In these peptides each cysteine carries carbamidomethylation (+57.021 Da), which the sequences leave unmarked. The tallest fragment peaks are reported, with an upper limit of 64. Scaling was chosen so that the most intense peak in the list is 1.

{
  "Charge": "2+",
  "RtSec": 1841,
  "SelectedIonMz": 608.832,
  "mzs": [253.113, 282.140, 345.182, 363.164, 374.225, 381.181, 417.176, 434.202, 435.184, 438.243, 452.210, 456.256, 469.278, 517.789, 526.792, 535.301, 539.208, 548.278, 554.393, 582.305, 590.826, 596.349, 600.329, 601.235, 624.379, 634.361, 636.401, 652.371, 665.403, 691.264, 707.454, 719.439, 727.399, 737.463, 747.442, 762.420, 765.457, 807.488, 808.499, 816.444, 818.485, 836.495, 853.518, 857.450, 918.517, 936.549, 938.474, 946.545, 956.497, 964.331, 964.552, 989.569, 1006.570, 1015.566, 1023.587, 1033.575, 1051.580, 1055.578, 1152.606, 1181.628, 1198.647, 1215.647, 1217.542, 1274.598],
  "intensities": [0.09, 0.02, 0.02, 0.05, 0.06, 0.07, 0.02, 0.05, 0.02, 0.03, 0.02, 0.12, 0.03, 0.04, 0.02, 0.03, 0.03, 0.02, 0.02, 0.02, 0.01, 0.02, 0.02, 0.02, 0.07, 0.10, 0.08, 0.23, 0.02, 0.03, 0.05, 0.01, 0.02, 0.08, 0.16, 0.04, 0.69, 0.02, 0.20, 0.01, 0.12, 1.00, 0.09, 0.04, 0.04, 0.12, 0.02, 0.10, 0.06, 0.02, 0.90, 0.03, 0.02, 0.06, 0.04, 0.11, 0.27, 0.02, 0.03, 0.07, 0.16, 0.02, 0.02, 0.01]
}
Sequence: EGLRPVLAQSF
How sure: near certain, 99%
PTMs: none | Calculated monoisotopic mass: 1215.6612 Da | Intensity explained: 78% | Cleavages seen: 6 of 10 | Species: Periconia digitata | Observed mass: 1215.649 Da | Specificity: one end was not made by the enzyme
Identified fragments: 253.113 y(2)+ | 282.140 b(3)-H2O+ | 363.164 y(3)-H2O+ | 374.225 b(7)-H2O++ | 381.181 y(3)+ | 434.202 y(4)-H2O+ | 435.184 y(4)-NH3+ | 438.243 b(4)-H2O+ | 452.210 y(4)+ | 456.256 b(4)+ | 517.789 b(10)-NH3++ | 535.301 b(5)-H2O+ | 548.278 y(5)-NH3+ | 600.329 p-NH3++ | 624.379 a(6)+ | 634.361 b(6)-H2O+ | 652.371 b(6)+ | 737.463 a(7)+ | 747.442 b(7)-H2O+ | 765.457 b(7)+ | 808.499 a(8)+ | 818.485 b(8)-H2O+ | 836.495 b(8)+ | 946.545 b(9)-H2O+ | 964.552 b(9)+ | 1023.587 a(10)+ | 1033.575 b(10)-H2O+ | 1051.580 b(10)+

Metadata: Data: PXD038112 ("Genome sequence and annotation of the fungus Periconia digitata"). This one is from Periconia digitata. Mycelium ground in liquid nitrogen, sequential Tris/NaCl/urea/guanidine extraction, reduction, alkylation, trypsin digestion, C18 cleanup; nanoUHPLC timsTOF Pro PASEF DDA, Aurora C18 column, 57 min gradient. Recorded for this sample: strain: Y3 (CNCM I-4278); material: mycelium. The protease used was trypsin. Spectra were acquired on timsTOF Pro.